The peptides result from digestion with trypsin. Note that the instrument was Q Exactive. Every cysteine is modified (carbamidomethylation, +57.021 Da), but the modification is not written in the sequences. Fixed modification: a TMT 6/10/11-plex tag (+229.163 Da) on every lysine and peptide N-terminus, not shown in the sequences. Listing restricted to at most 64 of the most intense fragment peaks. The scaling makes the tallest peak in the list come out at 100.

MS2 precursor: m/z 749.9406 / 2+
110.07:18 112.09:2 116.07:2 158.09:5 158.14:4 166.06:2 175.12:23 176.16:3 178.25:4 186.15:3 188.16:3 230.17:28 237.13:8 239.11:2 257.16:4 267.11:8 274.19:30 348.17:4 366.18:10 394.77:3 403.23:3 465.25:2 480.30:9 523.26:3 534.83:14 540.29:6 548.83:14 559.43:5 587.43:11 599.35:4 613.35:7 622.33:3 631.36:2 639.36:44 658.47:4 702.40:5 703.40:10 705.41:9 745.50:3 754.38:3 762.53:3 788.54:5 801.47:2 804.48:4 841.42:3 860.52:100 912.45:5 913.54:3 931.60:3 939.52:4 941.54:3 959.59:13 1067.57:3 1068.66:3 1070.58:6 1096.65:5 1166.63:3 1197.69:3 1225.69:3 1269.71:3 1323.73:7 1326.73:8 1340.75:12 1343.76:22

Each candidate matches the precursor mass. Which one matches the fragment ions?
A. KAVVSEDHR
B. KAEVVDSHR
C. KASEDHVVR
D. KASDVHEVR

The answer is KASDVHEVR, option D.

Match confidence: firm
Ion assignments: b4 at 860.52, y5 at 639.36, y2 at 274.19, cleaved tag at 230.17, y1 at 175.12, immonium H at 110.07, b6++ at 548.83, b5 at 959.59, b1 at 587.43, VHE internal at 366.18, b5++ at 480.30, VH internal at 237.13, HE internal at 267.11, b7++ at 613.35, y4 at 540.29, a1 at 559.43, y8 at 912.45, b6 at 1096.65, y1-NH3 at 158.09, b2 at 658.47, y2-NH3 at 257.16, VHE-H2O internal at 348.17, b7 at 1225.69, a5 at 931.60, y3 at 403.23, y5-NH3 at 622.33, b3 at 745.50, y4-NH3 at 523.26, a7 at 1197.69, y6 at 754.38, a6 at 1068.66, y7 at 841.42, HE-CO internal at 239.11, VHEV internal at 465.25, immonium R-NH3 at 112.09